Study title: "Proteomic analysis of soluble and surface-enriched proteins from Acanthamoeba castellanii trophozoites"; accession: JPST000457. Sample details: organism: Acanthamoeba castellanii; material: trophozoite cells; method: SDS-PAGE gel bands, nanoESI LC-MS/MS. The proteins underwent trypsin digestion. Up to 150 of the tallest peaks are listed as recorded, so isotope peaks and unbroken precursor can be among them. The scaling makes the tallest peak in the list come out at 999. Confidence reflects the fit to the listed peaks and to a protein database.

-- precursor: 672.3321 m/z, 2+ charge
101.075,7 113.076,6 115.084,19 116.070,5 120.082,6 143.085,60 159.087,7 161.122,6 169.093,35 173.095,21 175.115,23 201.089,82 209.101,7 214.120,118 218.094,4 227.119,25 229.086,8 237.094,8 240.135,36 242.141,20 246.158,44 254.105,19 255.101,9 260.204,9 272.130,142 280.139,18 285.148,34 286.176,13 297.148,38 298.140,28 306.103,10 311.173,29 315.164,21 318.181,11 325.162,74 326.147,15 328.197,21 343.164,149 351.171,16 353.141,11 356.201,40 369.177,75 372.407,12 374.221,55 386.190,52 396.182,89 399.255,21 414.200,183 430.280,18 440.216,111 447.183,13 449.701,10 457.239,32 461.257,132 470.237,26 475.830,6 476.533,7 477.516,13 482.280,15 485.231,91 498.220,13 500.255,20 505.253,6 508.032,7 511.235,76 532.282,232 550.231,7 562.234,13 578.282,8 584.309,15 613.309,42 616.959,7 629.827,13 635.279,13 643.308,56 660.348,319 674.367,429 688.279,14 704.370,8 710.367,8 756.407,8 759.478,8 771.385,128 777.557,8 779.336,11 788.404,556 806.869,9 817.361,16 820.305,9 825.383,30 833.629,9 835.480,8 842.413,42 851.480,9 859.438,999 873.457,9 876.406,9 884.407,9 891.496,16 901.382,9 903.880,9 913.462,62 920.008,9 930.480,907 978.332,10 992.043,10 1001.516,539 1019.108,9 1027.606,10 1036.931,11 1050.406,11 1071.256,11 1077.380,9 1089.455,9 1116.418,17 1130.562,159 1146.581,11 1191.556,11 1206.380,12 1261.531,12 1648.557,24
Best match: none found